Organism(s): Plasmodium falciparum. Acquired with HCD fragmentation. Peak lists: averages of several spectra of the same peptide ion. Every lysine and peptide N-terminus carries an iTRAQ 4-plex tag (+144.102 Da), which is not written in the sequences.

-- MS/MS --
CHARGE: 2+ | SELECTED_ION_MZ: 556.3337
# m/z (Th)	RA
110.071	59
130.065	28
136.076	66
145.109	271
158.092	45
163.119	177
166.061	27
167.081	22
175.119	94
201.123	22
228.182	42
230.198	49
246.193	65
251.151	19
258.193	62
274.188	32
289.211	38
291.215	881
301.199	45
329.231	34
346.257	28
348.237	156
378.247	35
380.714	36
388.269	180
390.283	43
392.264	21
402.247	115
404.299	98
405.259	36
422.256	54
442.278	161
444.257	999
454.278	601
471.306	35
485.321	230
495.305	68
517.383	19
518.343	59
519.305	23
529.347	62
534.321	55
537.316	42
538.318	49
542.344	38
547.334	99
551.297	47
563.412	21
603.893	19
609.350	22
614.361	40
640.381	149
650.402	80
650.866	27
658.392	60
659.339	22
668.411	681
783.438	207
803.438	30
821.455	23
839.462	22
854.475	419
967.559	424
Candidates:
1) LADLTYK, 98%
Modified residues: only the fixed ones
Calculated mass: 1110.6528 Da
Intensity explained: 62%
Bonds covered: 5 of 6
Matched peaks:
136.076,imm. Y
145.109,tag ion
230.198,a1
258.193,b1
274.188,y1-NH3
291.215,y1
329.231,b2
444.257,b3
454.278,y2
537.316,y3-H2O
547.334,precursor-H2O^2
640.381,b5-H2O
650.402,y4-H2O
658.392,b5
668.411,y4
783.438,y5
803.438,b6-H2O
821.455,b6
854.475,y6